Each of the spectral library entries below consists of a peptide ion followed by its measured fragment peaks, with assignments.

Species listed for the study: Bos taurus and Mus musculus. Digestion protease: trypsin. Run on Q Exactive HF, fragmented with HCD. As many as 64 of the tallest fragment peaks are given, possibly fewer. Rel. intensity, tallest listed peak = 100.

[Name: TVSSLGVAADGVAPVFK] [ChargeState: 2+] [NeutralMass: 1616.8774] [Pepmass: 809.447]
mz	RelativeIntensity	Ion
120.450	12
129.103	13	y1-H2O
173.128	69	a2
201.123	43	b2
270.144	24	b3-H2O
294.180	37	y2
301.800	19
339.166	16
344.198	15	internal PVF
357.174	16	b4-H2O
371.189	12
452.249	12	y9++
490.301	100	y4
509.270	13
527.279	22	b6-H2O
546.755	11
561.337	27	y5
677.077	15
717.426	30	y7
903.493	20	y9
974.526	60	y10
1025.968	14
1130.606	32	y12
Probability: 0.99

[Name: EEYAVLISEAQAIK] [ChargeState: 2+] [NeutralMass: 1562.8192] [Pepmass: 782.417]
mz	RelativeIntensity	Ion
120.081	12
129.103	14	y1-H2O
130.048	6
136.075	100	imm Y
143.119	8
147.113	22	y1
152.278	6
175.119	12
185.164	8
200.102	9	internal AQ
207.113	9	internal YA-CO
213.087	10
217.080	11	internal SE
231.098	26	a2
235.108	27	internal YA
241.082	24	b2-H2O
253.119	9
259.093	66	b2
260.196	8	y2
271.141	15	internal AQA
284.193	7	internal AVL
288.118	14	internal SEA
293.113	7	internal EY
301.779	10
301.812	10
313.187	11	internal QAI
327.797	7
331.234	18	y3
334.174	16	internal YAV
364.149	10	internal EYA
376.149	17
392.149	7
404.145	68	b3-H2O
416.174	9	internal SEAQ
422.154	29	b3
442.263	10	y4-NH3
459.291	16	y4
469.201	8
475.181	46	b4-H2O
476.193	7
487.213	24
493.192	30	b4
530.328	25	y5
547.244	8
574.253	11	b5-H2O
582.293	12
593.259	8
600.299	20
630.737	7
659.369	15	y6
713.377	14
746.401	76	y7
859.489	64	y8
866.362	7
972.572	82	y9
1071.635	29	y10
1142.657	20
Probability: 0.99

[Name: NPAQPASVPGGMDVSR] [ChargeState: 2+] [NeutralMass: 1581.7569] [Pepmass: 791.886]
mz	RelativeIntensity	Ion
120.081	9
129.102	6
130.280	3
130.290	3
130.392	3
136.076	7
147.112	3
169.096	3	internal PA
175.119	6	y1
179.048	8
184.108	7	a2
195.076	12	b2-NH3
200.104	4	internal AQ
212.103	48	b2
214.161	6
214.187	5
224.103	4
227.102	4
230.112	3
234.144	7
249.086	3
256.130	3	internal PAS
258.109	3
265.130	12	b3-H2O
266.081	5
266.113	17	b3-NH3
277.117	4
283.141	30	b3
284.120	9
297.156	21	internal PAQ
300.168	11
301.188	3
311.137	3
335.135	10
339.164	3
361.219	15	y3
367.162	3
377.146	9
394.171	16	b4-NH3
397.207	4
411.199	16	b4
432.188	3
458.167	3	internal PGGMD
543.227	3
556.764	10
597.322	4
641.806	4
726.365	3
801.353	3	y8-NH3
818.382	42	y8
842.505	3
873.427	3
917.456	4	y9
968.333	10
969.325	5
1004.481	7	y10
1075.518	5	y11
1154.547	3
1155.555	4	y12-NH3
1172.574	100	y12
1283.611	7	y13-NH3
1284.588	5
1300.622	5	y13
1371.661	4	y14
Probability: 0.99

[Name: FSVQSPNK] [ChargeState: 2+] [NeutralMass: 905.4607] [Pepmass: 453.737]
mz	RelativeIntensity	Ion
69.071	4
70.066	45	imm P
72.081	53	imm V
74.061	8
84.045	10	imm Q-NH3
84.081	22	imm K-NH3
86.097	98
87.056	8	imm N
88.040	7
101.071	10	imm Q
102.056	10
110.072	24
120.081	100	imm F
120.091	5
129.067	5
129.103	36	y1-H2O
130.087	16	y1-NH3
136.076	48
141.103	6
143.081	5
147.113	29	y1
154.050	8
156.077	10
157.134	6
158.093	6
159.077	7
159.113	8
162.092	6
171.077	7
173.129	19
174.056	5
175.119	31
183.113	5
185.092	7
187.108	7
187.144	12
197.128	5
200.139	14
201.124	8
204.134	4
207.113	26	a2
212.102	10
214.230	8
215.139	8
217.098	7	b2-H2O
228.135	6
235.106	12	b2
240.135	5
244.167	5
249.160	9
258.146	7
261.156	5	y2
262.151	25
276.156	5
358.209	25	y3
445.242	19	y4
556.274	8	y5-NH3
573.302	6	y5
609.264	5
671.320	6
672.364	8	y6
679.354	5
695.334	5
759.394	9	y7
Probability: 0.99

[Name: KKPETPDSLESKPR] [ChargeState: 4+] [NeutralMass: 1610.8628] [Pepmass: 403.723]
mz	RelativeIntensity	Ion
115.087	8
129.102	69	b2++
167.118	5
171.112	6	internal TP-CO
173.128	19	internal SL-CO
175.119	28	y1
185.092	20	internal PD-CO
185.129	12
199.108	14	internal TP
201.123	8	internal SL
210.634	8
213.087	40	internal PD
214.159	9
216.134	11	internal SK
226.155	7	internal KP
227.103	26	internal PE
240.170	12	b2-NH3
243.133	6	internal LE
244.153	23	y4++
247.652	11
254.153	7
255.146	13	y2-NH3
257.197	6	b2
259.639	7
261.158	13
261.651	6
266.150	9
270.165	19
272.172	100	y2
275.155	19
282.108	8	internal PDS-H2O
283.668	6	b5-H2O++
284.162	7	b5-NH3++
298.141	9
299.669	9	y5-H2O++
300.119	30	internal PDS
310.139	10	internal PET-H2O
323.207	11
328.150	21	internal PET
343.517	25	y9+++
355.195	5	internal KPE
365.220	12	y6++
367.198	8
383.192	5
385.209	8
390.200	5	b7-NH3++
395.194	7
399.727	5	y7-H2O++
400.269	14	y3
408.732	19	y7++
413.201	6	internal PDSL
428.249	6
438.232	6
457.241	7	y8-H2O++
466.245	32	y8++
487.299	83	y4
505.768	9	y9-H2O++
514.773	50	y9++
584.339	7	b5
598.334	10	y5-H2O
616.341	75	y5
729.422	18	y6
816.456	39	y7
931.485	35	y8
Probability: 0.99

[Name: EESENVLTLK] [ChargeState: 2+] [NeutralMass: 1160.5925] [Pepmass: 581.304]
mz	RelativeIntensity	Ion
84.045	44	imm E-H2O
84.081	15	imm K-NH3
86.097	93	imm L/I
102.055	42	a1
104.053	20
110.071	27
120.081	30
129.066	10
129.102	46	y1-H2O
130.087	21	y1-NH3
136.076	100
147.113	57	y1
160.079	23
167.081	15
173.128	13
175.119	39
186.124	13
189.087	17
195.076	25
199.071	28
199.180	24
201.122	11
205.100	13
207.112	13
213.086	22
214.119	11
214.623	36
215.138	13
217.081	37
231.097	39	a2
241.082	38	b2-H2O
244.093	13
244.166	25
245.075	12
251.102	17
259.093	13	b2
260.197	33	y2
279.096	48
328.114	19	b3-H2O
331.123	17	internal SEN
357.249	16
361.244	51	y3
405.224	13
407.229	13
408.140	16
430.194	10	internal SENV
439.146	15
456.318	10	y4-H2O
474.328	31	y4
522.255	12
542.284	39
573.396	20	y5
633.298	10
648.298	10
655.373	39
670.263	12	b6-H2O
687.435	30	y6
691.367	12
704.341	15
816.483	13	y7
883.475	11
903.497	35
904.515	11
998.499	13
Probability: 0.99